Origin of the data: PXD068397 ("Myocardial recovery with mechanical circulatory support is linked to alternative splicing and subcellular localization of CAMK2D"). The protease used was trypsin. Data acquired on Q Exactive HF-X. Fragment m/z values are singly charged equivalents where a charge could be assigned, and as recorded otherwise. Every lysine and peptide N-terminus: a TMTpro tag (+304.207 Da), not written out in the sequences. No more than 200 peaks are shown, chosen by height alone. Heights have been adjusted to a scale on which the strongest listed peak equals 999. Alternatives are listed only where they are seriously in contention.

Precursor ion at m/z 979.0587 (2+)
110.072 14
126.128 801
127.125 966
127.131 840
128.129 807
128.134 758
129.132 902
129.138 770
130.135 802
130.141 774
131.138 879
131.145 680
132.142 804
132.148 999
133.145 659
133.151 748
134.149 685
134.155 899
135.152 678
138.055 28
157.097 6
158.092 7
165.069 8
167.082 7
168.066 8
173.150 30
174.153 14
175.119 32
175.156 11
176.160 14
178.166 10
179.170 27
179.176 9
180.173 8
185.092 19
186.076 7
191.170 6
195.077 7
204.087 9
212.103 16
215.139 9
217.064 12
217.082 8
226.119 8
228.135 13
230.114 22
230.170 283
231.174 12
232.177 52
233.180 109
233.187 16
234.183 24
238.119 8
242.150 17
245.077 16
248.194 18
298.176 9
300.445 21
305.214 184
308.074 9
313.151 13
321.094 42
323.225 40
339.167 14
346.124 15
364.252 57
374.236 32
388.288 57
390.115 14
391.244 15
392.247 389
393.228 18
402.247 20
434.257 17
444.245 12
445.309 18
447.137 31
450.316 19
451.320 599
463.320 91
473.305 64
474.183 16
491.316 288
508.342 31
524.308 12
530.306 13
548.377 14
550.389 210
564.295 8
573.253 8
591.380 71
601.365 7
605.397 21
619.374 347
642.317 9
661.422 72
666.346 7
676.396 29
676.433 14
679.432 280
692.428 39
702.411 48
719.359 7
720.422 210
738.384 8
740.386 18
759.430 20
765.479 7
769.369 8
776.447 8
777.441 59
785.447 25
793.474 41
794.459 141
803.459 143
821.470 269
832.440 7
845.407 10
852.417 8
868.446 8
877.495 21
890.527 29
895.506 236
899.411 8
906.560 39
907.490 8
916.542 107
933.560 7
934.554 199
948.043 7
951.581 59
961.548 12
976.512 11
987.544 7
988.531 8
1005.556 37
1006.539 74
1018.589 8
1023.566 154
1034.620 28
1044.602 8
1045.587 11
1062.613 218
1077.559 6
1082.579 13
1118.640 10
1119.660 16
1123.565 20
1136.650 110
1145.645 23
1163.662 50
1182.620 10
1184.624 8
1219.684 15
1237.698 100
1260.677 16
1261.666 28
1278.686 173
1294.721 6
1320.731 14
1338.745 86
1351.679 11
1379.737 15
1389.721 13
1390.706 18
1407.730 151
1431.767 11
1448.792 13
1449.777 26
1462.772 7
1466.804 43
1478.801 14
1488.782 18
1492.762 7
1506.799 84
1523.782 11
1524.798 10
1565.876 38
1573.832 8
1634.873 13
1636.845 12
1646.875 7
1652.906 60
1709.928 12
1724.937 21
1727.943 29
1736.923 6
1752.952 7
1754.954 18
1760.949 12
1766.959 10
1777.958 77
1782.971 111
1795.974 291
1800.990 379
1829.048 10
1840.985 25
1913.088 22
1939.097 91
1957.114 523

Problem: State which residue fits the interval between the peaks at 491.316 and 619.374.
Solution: Subtraction gives 128.058, which matches the residue mass of glutamine (Q) (128.059).

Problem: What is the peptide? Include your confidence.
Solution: SVQTTLQTDEVK
Estimated probability: 99%

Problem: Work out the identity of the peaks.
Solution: tag reporter (126.128), tag reporter (127.125), tag reporter (127.131), tag reporter (128.129), tag reporter (128.134), tag reporter (129.132), tag reporter (129.138), tag reporter (130.135), tag reporter (130.141), tag reporter (131.138), tag reporter (131.145), tag reporter (132.142), tag reporter (132.148), tag reporter (133.145), tag reporter (133.151), tag reporter (134.149), tag reporter (134.155), tag reporter (135.152), QT-H2O internal (212.103), TL internal (215.139), TD internal (217.082), VQ internal (228.135), QT internal (230.114), LQ internal (242.150), DE internal (245.077), whole tag (305.214), TDE internal (346.124), a1 (364.252), b1 (392.247), QTTL internal (444.245), y1 (451.320), a2 (463.320), b2-H2O (473.305), QTDE internal (474.183), b2 (491.316), y2 (550.389), a3 (591.380), b3-H2O (601.365), b3 (619.374), y3-H2O (661.422), y3 (679.432), a4 (692.428), b4-H2O (702.411), b4 (720.422), y4-H2O (776.447), a5 (793.474), y4 (794.459), b5-H2O (803.459), b5 (821.470), y5-H2O (877.495), y5 (895.506), a6 (906.560), b6-H2O (916.542), b6 (934.554), y6-H2O (1005.556), y6-NH3 (1006.539), y6 (1023.566), a7 (1034.620), b7-H2O (1044.602), b7-NH3 (1045.587), b7 (1062.613), y7-H2O (1118.640), y7 (1136.650), b8-H2O (1145.645), b8 (1163.662), y8-H2O (1219.684), y8 (1237.698), b9-H2O (1260.677), b9-NH3 (1261.666), b9 (1278.686), y9-H2O (1320.731), y9 (1338.745), a10 (1379.737), b10-H2O (1389.721), b10-NH3 (1390.706), b10 (1407.730), y10-H2O (1448.792), y10-NH3 (1449.777), y10 (1466.804), a11 (1478.801), b11-H2O (1488.782), b11 (1506.799), y11 (1565.876), prec (1957.114)

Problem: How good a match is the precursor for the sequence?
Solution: With a calculated m/z of 979.0585, the error comes to +0.2 ppm.

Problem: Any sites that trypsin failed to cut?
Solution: No site was missed.

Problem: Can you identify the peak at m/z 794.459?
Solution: It is y4 at m/z 794.459: the last 4 residues (DEVK), charge 1+.

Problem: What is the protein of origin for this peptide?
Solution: Erlin-1 (ERLIN1, O75477), residues 63 to 74; it is shared, with other genes numbering 1.